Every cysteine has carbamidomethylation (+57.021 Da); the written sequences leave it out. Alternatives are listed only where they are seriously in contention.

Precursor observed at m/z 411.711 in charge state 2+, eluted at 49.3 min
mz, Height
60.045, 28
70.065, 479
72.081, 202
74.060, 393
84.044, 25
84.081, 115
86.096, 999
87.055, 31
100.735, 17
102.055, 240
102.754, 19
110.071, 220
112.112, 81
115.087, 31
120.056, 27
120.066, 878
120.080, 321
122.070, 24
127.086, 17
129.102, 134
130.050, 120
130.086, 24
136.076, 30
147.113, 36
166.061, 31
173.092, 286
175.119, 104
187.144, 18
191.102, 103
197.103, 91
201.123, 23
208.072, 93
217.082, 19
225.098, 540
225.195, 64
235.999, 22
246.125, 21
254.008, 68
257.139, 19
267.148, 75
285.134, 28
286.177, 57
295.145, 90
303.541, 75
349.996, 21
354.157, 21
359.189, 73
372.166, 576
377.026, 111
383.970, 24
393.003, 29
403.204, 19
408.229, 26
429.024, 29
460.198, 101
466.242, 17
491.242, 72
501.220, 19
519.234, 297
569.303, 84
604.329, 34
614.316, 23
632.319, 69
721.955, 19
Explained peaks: y1 +T = 120.066 | y2 +A = 191.102 | b2 +SH = 225.098 | b3 +F = 372.166 | b4 +F = 519.234 | b5 +L = 632.319 | y1-H2O = 102.055 | y2-H2O = 173.092 | y3-H2O = 286.177 | y6-H2O++ = 359.189 | b3-H2O = 354.157 | b4-H2O = 501.220 | a1 = 60.045 | a2 = 197.103 | a4 = 491.242 | int(HF-CO) = 257.139 | int(FF-CO) = 267.148 | int(HF) = 285.134 | int(FF) = 295.145 | int(FFL) = 408.229 | imm T = 74.060 | imm L/I = 86.096 | imm H = 110.071 | imm F = 120.080
Sequence: SHFFLAT
Confidence: fairly confident
Formula: C40H55N9O10
Taxon: Homo sapiens
Precursor neutral mass: 821.407 Da

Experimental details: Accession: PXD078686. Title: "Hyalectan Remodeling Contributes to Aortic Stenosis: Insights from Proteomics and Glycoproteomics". This one is from Homo sapiens. Sample conditions: material: aortic valve leaflet; extract: 4 M guanidine hydrochloride extract (core matrisome), deglycosylated. For digestion, trypsin was used. Precursors were fragmented using HCD; instrument: Q Exactive HF.